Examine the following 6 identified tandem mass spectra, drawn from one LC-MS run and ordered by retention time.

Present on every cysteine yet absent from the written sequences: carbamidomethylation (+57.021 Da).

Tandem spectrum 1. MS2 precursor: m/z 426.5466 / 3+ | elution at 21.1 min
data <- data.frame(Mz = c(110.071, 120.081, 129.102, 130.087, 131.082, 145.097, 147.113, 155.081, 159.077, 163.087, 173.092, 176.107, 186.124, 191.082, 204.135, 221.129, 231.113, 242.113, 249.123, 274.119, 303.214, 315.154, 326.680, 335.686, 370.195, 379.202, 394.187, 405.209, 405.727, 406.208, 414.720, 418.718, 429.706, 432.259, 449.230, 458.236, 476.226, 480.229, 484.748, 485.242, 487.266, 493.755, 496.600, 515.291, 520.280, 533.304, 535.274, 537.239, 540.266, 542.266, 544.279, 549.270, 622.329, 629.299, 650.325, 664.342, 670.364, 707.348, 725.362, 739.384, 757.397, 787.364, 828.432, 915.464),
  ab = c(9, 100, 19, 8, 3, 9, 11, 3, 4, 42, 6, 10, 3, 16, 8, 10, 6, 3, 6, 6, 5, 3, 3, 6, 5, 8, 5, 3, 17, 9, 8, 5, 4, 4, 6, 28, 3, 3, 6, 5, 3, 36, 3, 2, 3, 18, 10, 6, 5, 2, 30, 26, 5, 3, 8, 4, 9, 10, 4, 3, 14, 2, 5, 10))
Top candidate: (carb)-FTASASHTERK - confident
Modified residues: carbamylation on the N-terminus
Molecular formula: C53H84N18O19
Error: +1.5 ppm
Cleavages seen: 10 of 10
Precursor neutral mass: 1276.618 Da
Annotated peaks:
ion	m/z
immonium H	110.071
immonium F	120.081
y1-H2O	129.102
y1-NH3	130.087
internal-AS-CO	131.082
internal-TA-CO	145.097
y1	147.113
internal-TA-H2O	155.081
internal-AS	159.077
a1	163.087
internal-TA	173.092
b1	191.082
b2-H2O	274.119
y2	303.214
y5-H2O²⁺	326.680
y5²⁺	335.686
y6-H2O²⁺	370.195
y6²⁺	379.202
y7-NH3²⁺	406.208
y7²⁺	414.720
y3	432.259
y8-H2O²⁺	449.230
y8²⁺	458.236
y9-H2O²⁺	484.748
y9-NH3²⁺	485.242
y9²⁺	493.755
y4-H2O	515.291
y4	533.304
y10-H2O²⁺	535.274
y10²⁺	544.279
y5	670.364
y6-H2O	739.384
y6	757.397
y7	828.432
y8	915.464

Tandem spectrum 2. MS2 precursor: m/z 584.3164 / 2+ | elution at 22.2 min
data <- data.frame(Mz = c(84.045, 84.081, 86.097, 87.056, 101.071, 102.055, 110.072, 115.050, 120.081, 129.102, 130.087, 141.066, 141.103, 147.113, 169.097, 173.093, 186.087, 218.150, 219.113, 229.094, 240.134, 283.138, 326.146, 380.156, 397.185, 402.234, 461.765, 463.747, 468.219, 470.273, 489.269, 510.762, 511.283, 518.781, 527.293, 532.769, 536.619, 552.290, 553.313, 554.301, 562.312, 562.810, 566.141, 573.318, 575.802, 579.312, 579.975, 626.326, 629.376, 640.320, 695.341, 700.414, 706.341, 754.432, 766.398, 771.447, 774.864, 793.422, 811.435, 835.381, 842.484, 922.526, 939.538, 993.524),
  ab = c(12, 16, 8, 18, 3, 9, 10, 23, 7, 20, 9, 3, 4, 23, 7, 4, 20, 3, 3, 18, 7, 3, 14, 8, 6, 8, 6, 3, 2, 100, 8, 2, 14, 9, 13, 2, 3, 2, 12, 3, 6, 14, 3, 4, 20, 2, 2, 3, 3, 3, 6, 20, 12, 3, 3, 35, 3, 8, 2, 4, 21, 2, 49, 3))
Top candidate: (carb)-ANPAAARAPSAK - confident
Modified residues: carbamylation on the N-terminus
Molecular formula: C48H82N18O16
Error: +2.2 ppm
Cleavages seen: 9 of 11
Precursor neutral mass: 1166.618 Da
Annotated peaks:
ion	m/z
immonium K-NH3	84.081
a1	87.056
b1	115.050
y1-H2O	129.102
y1-NH3	130.087
internal-PA-CO	141.103
y1	147.113
internal-PA	169.097
y2	218.150
b2	229.094
internal-PAA	240.134
internal-NPA	283.138
b3	326.146
b4-NH3	380.156
b4	397.185
y4	402.234
y10-NH3²⁺	461.765
b5	468.219
y10²⁺	470.273
y11-NH3²⁺	518.781
y11²⁺	527.293
prec-NH3²⁺	575.802
y6	629.376
y7	700.414
b8	766.398
y8	771.447
y9	842.484
y10	939.538

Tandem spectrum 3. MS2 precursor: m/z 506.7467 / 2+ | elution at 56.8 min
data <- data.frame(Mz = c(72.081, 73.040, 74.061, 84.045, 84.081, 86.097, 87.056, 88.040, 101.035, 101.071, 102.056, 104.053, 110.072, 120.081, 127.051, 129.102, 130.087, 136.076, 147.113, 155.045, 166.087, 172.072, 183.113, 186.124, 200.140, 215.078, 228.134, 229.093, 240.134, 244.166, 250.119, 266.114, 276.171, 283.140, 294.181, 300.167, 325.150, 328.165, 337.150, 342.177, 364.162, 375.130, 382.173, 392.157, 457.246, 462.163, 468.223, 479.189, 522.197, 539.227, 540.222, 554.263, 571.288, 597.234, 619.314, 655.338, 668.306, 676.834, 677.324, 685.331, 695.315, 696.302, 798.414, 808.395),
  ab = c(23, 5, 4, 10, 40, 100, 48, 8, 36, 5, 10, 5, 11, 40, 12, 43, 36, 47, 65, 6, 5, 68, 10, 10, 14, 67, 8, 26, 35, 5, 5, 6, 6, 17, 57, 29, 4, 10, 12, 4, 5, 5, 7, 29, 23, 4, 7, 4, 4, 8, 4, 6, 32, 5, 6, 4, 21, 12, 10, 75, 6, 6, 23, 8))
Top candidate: (carb)-GNINNYFK - confident
Modified residues: carbamylation on the N-terminus
Molecular formula: C45H65N13O14
Error: +1.4 ppm
Cleavages seen: 7 of 7
Precursor neutral mass: 1011.479 Da
Annotated peaks:
ion	m/z
a1	73.040
immonium K-NH3	84.081
immonium L/I	86.097
immonium N	87.056
b1	101.035
immonium F	120.081
y1-H2O	129.102
y1-NH3	130.087
immonium Y	136.076
y1	147.113
internal-NI-CO	200.140
b2	215.078
internal-NI	228.134
internal-NN	229.093
y2-H2O	276.171
y2	294.181
a3	300.167
b3	328.165
internal-NIN	342.177
internal-NNY	392.157
y3	457.246
b5-NH3	539.227
y4-NH3	554.263
y4	571.288
y5-NH3	668.306
y5	685.331
y6	798.414

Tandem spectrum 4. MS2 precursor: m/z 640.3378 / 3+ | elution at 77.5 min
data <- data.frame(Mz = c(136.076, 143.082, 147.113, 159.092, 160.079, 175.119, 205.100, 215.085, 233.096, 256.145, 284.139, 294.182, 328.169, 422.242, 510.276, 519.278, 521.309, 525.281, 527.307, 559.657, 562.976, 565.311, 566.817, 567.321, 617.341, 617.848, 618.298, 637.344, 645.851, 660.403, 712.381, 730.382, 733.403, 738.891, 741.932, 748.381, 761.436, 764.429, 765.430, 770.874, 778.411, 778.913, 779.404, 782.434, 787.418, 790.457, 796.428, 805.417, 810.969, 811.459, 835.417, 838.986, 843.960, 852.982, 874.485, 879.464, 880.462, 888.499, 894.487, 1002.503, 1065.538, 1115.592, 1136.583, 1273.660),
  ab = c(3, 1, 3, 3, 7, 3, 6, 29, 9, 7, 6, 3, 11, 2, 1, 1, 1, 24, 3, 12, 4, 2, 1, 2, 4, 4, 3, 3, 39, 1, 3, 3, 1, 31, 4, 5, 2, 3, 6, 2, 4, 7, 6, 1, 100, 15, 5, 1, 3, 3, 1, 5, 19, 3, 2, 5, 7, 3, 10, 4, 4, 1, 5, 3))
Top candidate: MTLPWGTLSSLRLQCR - confident
Modified residues: only the fixed ones
Molecular formula: C83H139N25O23S2
Error: -0.1 ppm
Cleavages seen: 9 of 15
Precursor neutral mass: 1917.992 Da
Annotated peaks:
ion	m/z
immonium W	159.092
y1	175.119
a2	205.100
b2-H2O	215.085
b2	233.096
internal-PW-CO	256.145
internal-PW	284.139
b3-H2O	328.169
y8²⁺	510.276
y13³⁺	525.281
y14³⁺	562.976
y9²⁺	566.817
y10²⁺	617.341
y10²⁺+i	617.848
y11-NH3²⁺	637.344
y11²⁺	645.851
y12-NH3²⁺	730.382
y12²⁺	738.891
y13-H2O²⁺	778.411
y13²⁺	787.418
y14²⁺	843.960
y15²⁺	894.487
y9-NH3	1115.592
y11-NH3	1273.660

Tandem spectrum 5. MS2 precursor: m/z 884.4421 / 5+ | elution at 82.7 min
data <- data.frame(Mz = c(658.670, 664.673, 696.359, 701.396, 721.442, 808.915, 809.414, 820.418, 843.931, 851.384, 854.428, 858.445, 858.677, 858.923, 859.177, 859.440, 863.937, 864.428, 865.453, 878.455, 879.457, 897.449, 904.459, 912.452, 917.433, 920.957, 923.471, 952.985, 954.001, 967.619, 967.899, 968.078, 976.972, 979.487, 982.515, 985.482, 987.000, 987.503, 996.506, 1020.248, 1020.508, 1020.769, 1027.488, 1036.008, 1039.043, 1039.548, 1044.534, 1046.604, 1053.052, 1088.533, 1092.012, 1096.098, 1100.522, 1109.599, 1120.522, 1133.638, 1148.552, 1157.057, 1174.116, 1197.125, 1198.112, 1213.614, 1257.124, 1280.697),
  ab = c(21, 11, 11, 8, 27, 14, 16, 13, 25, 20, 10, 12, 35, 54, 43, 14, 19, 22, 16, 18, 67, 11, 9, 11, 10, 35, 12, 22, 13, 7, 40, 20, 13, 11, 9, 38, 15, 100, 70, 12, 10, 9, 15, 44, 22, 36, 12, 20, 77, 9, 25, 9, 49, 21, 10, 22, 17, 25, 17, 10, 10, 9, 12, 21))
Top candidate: RHEEPAITNGPRITNAFSIIETENSNNMFSPLDLRASFK picked at isotope +1 - probable
Modified residues: none
Molecular formula: C192H302N56O62S
Cleavages seen: 16 of 38
Precursor neutral mass: 4417.174 Da (M+1 peak)
Annotated peaks:
ion	m/z
b18³⁺	664.673
y6	721.442
y21³⁺	809.414
y14²⁺	820.418
b15²⁺	843.931
y15²⁺	863.937
b16²⁺	879.457
y16-NH3²⁺	912.452
b8-NH3	917.433
y16²⁺	920.957
b17²⁺	952.985
y17-NH3²⁺	976.972
y17²⁺	985.482
b18-H2O²⁺	987.503
b18²⁺	996.506
y27³⁺	1020.508
y18-NH3²⁺	1027.488
y18²⁺	1036.008
b19-NH3²⁺	1044.534
y9	1046.604
b19²⁺	1053.052
b10-NH3	1088.533
y19-NH3²⁺	1092.012
y19²⁺	1100.522
b20²⁺	1109.599
y10	1133.638
y20-NH3²⁺	1148.552
y20²⁺	1157.057
b21²⁺	1174.116
y21²⁺	1213.614
y22²⁺	1257.124
y11	1280.697

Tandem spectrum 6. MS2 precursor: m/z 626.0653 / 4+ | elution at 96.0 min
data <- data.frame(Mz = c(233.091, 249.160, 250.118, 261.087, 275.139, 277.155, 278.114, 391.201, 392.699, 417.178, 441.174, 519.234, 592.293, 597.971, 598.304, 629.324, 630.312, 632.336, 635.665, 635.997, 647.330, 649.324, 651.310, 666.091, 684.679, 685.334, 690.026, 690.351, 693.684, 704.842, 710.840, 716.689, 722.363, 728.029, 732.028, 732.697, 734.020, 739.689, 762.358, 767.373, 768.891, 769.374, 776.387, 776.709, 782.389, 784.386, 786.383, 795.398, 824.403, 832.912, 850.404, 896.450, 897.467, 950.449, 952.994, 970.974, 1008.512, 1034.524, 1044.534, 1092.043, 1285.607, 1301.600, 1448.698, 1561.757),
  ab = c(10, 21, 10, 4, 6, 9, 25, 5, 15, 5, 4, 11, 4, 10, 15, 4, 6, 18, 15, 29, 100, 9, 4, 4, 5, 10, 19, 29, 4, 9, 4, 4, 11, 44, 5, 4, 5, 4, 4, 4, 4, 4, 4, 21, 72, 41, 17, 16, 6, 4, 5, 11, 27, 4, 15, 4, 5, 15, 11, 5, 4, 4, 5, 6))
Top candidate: (carb)-IYNYLNRIGCFFLHPRCSK - confident
Modified residues: carbamylation on the N-terminus
Molecular formula: C113H169N33O28S2
Error: +2.6 ppm
Cleavages seen: 11 of 18
Precursor neutral mass: 2500.232 Da
Annotated peaks:
ion	m/z
internal-YL-CO	249.160
internal-YN-CO	250.118
internal-YL	277.155
internal-YN	278.114
internal-NYL	391.201
y6²⁺	392.699
b3-NH3	417.178
y14³⁺	597.971
y14³⁺+i	598.304
y5-H2O	629.324
y5-NH3	630.312
y15³⁺	635.665
y15³⁺+i	635.997
y5	647.330
y16³⁺	690.026
y11²⁺	704.842
y17³⁺	728.029
y6-NH3	767.373
y18³⁺	782.389
y6	784.386
b6	824.403
y14²⁺	896.450
y7	897.467
y15²⁺	952.994
y16²⁺	1034.524
y8	1044.534

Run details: Organism(s): Homo sapiens. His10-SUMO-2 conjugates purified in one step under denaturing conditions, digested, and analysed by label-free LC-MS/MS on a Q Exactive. The digestion used trypsin. Ion dissociation was performed by HCD.